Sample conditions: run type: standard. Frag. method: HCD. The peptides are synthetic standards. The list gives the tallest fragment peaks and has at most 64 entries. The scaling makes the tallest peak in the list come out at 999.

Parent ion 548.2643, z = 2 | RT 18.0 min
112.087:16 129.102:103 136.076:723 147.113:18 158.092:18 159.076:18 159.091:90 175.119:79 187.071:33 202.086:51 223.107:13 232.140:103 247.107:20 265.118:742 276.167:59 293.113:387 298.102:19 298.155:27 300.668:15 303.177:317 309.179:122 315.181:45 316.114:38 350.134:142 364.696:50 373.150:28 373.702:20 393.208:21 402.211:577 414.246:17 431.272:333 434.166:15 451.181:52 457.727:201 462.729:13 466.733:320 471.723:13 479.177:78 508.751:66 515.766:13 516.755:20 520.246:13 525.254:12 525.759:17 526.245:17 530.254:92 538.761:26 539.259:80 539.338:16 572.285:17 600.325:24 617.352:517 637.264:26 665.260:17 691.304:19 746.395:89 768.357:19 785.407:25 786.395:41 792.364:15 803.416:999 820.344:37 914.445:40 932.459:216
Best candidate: YEGEWKAGR (confident)
Mods: none | Formula: C49H70N14O15 | Theoretical neutral mass: 1094.5145 Da | Error: -0.4 ppm | Share of listed intensity explained: 90% | Bonds covered: 8 of 8
What each peak is: 175.119 (y1+ +R), 232.140 (y2+ +G), 303.177 (y3+ +A), 431.272 (y4+ +K), 617.352 (y5+ +W), 309.179 (y5++), 746.395 (y6+ +E), 373.702 (y6++), 803.416 (y7+ +G), 402.211 (y7++), 932.459 (y8+ +E), 466.733 (y8++), 293.113 (b2+ +YE), 350.134 (b3+ +G), 479.177 (b4+ +E), 665.260 (b5+ +W), 158.092 (y1-NH3+), 414.246 (y4-NH3+), 600.325 (y5-NH3+), 300.668 (y5-NH3++), 364.696 (y6-H2O++), 785.407 (y7-H2O+), 786.395 (y7-NH3+), 393.208 (y7-H2O++), 914.445 (y8-H2O+), 457.727 (y8-H2O++), 265.118 (a2+), 451.181 (a4+), 637.264 (a5+), 539.259 (parent-H2O++), 159.076 (internal EG-CO), 187.071 (internal EG), 298.102 (internal EGE-H2O), 315.181 (internal WK), 316.114 (internal EGE), 373.150 (internal GEW), 112.087 (immonium R-NH3), 136.076 (immonium Y), 159.091 (immonium W)